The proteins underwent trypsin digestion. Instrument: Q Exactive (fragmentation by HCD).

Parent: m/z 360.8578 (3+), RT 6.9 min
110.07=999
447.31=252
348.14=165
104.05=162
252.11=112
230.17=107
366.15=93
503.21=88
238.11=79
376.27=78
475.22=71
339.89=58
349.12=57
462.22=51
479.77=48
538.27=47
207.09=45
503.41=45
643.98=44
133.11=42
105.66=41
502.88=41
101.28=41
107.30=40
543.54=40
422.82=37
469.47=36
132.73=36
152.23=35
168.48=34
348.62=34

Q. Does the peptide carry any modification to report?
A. Yes, the peptide has a TMT 6/10/11-plex tag on K7.

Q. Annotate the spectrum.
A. 376.27 [y1+], 447.31 [y2+], 252.11 [b2+], 366.15 [b3+], 503.21 [b4+], 348.14 [b3-H2O+], 349.12 [b3-NH3+], 475.22 [a4+], 104.05 [immonium M], 110.07 [immonium H], 230.17 [tag ion]

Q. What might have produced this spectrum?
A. HNNHMAK(+229.16)
ID confidence: secure, 98%
Other possibilities: none in contention

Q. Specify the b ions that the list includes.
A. b2, b3 and b4.